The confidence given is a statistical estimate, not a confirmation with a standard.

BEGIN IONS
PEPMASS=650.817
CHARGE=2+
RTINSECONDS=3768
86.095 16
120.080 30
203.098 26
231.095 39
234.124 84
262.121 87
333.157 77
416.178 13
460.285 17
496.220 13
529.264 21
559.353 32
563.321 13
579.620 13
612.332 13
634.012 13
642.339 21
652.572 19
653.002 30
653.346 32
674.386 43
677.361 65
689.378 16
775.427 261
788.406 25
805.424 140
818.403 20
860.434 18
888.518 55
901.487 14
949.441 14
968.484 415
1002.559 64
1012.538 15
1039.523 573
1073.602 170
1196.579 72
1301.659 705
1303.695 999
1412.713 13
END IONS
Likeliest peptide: NFAYQNMATIK (confidence 0.99)
Formula: C58H89N15O17S
Intensity explained: 36%
Bonds covered: 5 of 10
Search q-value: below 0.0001
Precursor neutral mass: 1299.619 Da
Residues whose order the peaks leave open: N1-F2, M7-K11
Peaks accounted for: 563.321: y5; 677.361: y6; 805.424: y7; 968.484: y8; 1039.523: y9; 262.121: b2; 333.157: b3; 496.220: b4; 788.406: y7-NH3; 234.124: a2; 86.095: Imm-L/I; 120.080: Imm-F

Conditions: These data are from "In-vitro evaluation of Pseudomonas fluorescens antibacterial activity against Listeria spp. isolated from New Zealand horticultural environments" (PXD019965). Material from Pseudomonas fluorescens was analysed. Pseudomonas fluorescens isolates from an apple packhouse that inhibit Listeria on solid media were profiled by whole-cell lysate proteomics to compare secretion system proteins, especially the type VI secretion system, among strains. Four strains were analysed. Recorded for this sample: material: cells; medium: BHI broth; time: 24 h growth; extract: whole-cell lysate, tryptic digest. The peptides come from proteins digested with trypsin. Instrument used: TripleTOF 6600.